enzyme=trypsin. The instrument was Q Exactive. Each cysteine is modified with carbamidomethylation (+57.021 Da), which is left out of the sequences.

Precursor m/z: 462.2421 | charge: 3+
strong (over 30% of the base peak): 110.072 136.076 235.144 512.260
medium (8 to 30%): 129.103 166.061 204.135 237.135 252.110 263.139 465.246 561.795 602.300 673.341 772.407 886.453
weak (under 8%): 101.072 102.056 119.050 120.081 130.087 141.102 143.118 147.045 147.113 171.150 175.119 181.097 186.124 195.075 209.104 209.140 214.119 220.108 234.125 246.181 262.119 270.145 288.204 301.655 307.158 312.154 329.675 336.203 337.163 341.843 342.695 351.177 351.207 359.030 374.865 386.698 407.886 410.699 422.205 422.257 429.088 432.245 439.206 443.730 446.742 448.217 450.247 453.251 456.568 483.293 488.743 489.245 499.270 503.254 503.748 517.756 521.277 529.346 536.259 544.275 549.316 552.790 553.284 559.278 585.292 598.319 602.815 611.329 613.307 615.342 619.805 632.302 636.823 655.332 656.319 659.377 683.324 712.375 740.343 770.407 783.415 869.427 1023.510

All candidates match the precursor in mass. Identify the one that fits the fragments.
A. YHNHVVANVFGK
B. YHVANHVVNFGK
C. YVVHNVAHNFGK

The answer is C. Matched b and y ions per candidate: 6 for A, 8 for B and 22 for C.

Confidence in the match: 99%
Annotated peaks: y(1) +K = 147.113; y(2) +G = 204.135; y(3) +F = 351.207; y(4) +N = 465.246; y(5) +H = 602.300; y(5)^2 = 301.655; y(6) +A = 673.341; y(7) +V = 772.407; y(8) +N = 886.453; y(8)^2 = 443.730; y(9) +H = 1023.510; y(9)^2 = 512.260; y(9)^3 = 341.843; y(10)^2 +V = 561.795; y(10)^3 = 374.865; y(11)^2 +V = 611.329; y(11)^3 = 407.886; b(2) +YV = 263.139; b(4) +VH = 499.270; b(5) +N = 613.307; b(5)^2 = 307.158; b(6) +V = 712.375; b(7) +A = 783.415; b(9)^2 +HN = 517.756; b(11)^2 +FG = 619.805; y(1)-H2O = 129.103; y(1)-NH3 = 130.087; y(2)-H2O = 186.124; y(4)-NH3 = 448.217; y(6)-NH3 = 656.319; y(8)-NH3 = 869.427; y(9)-NH3^2 = 503.748; y(10)-NH3^2 = 553.284; y(11)-NH3^2 = 602.815; a(2) = 235.144; precursor-NH3^3 = 456.568; internal AH = 209.104; internal VH-CO = 209.140; internal NV = 214.119; internal NF-CO = 234.125; internal VH = 237.135; internal HN = 252.110; internal NF = 262.119; internal VVH = 336.203; internal VHN = 351.177; internal VVHN = 450.247; imm H = 110.072; imm F = 120.081; imm Y = 136.076